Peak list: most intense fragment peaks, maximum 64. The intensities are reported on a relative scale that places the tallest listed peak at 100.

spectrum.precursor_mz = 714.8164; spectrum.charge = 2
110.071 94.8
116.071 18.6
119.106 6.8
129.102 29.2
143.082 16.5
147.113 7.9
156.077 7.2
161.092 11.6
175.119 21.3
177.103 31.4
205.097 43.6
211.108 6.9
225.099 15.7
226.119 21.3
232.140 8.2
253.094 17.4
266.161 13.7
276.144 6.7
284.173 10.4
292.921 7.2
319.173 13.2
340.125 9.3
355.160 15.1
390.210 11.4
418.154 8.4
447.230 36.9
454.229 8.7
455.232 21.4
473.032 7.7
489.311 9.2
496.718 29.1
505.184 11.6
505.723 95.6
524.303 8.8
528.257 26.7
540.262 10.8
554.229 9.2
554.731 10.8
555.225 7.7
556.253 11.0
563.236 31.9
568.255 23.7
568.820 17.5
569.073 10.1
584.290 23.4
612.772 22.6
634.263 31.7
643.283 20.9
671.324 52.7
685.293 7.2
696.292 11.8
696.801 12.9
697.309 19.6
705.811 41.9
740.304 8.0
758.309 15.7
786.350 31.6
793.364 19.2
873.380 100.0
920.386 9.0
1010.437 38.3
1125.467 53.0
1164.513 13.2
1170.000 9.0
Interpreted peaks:
  110.071 immonium H
  175.119 y_1
  177.103 a_2
  205.097 b_2
  225.099 HS internal
  232.140 y_2
  253.094 DH internal
  319.173 y_3
  340.125 DHS internal
  390.210 y_4
  447.230 y_5
  496.718 y_10-H2O^2
  505.723 y_10^2
  528.257 a_5
  554.229 y_11-H2O^2
  554.731 y_11-NH3^2
  556.253 b_5
  563.236 y_11^2
  584.290 y_6
  612.772 y_12^2
  643.283 b_6
  671.324 y_7
  705.811 precursor-H2O^2
  740.304 b_7-H2O
  758.309 b_7
  786.350 y_8
  873.380 y_9
  1010.437 y_10
  1125.467 y_11
Rank 1: GFVDHSDSHGASGR (confidence 99%)
PTMs: none | Formula: C58H85N21O22 | Precursor error: +0.3 ppm | Backbone bonds with an ion: 12 of 13 | Specificity: one end was not made by the enzyme | Order taken from the database: G1-F2

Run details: Proteins were subjected to digestion with trypsin. Acquisition: HCD on Orbitrap Exploris 480.